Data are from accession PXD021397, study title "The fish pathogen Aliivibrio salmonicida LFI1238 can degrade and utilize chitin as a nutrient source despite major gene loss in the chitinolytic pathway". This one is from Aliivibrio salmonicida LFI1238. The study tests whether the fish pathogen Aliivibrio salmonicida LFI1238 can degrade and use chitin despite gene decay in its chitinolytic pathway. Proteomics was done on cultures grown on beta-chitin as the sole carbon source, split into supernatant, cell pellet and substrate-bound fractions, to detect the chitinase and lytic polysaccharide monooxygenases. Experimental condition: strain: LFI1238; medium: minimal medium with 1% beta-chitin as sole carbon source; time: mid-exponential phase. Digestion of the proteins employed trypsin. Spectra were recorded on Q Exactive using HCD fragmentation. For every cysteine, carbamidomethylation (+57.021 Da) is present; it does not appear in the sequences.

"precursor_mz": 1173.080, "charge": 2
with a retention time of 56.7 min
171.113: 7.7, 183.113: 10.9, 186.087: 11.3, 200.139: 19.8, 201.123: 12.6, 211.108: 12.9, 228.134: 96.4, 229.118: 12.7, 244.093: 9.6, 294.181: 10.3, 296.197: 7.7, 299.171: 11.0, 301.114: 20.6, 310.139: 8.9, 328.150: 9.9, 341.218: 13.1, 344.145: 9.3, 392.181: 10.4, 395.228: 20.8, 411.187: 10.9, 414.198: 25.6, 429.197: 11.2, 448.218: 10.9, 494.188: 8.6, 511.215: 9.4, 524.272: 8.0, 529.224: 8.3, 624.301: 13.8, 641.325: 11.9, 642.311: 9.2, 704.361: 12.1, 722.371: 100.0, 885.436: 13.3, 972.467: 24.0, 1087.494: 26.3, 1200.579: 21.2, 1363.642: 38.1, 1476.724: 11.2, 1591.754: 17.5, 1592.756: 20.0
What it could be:
1. INIGQDIDIYIDSYPTETFK [0.99]
PTMs: none | Formula: C107H161N23O36 | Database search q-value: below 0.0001 | Protein's organism: Aliivibrio salmonicida | Residues the ladder does not order: I1-N2, G4-D6, P15-T16, F19-K20
Annotation: 722.371 = y6, 228.134 = b2, 1363.642 = y11, 1087.494 = y9, 414.198 = internal-IGQD, 972.467 = y8, 1200.579 = y10, 395.228 = y3, 301.114 = internal-GQD, 1592.756 = y13 isotope, 200.139 = a2, 1591.754 = y13, 624.301 = b6-NH3, 885.436 = y7, 341.218 = b3, 211.108 = b2-NH3, 229.118 = internal-DI, 201.123 = internal-DI-CO, 704.361 = y6-H2O, 641.325 = b6, 186.087 = internal-GQ, 1476.724 = y12, 429.197 = internal-PTET, 299.171 = internal-IGQ, 392.181 = internal-DIY, 294.181 = y2, 328.150 = internal-PTE, 244.093 = internal-QD, 344.145 = internal-DID, 310.139 = internal-PTE-H2O, 524.272 = y4, 171.113 = internal-IG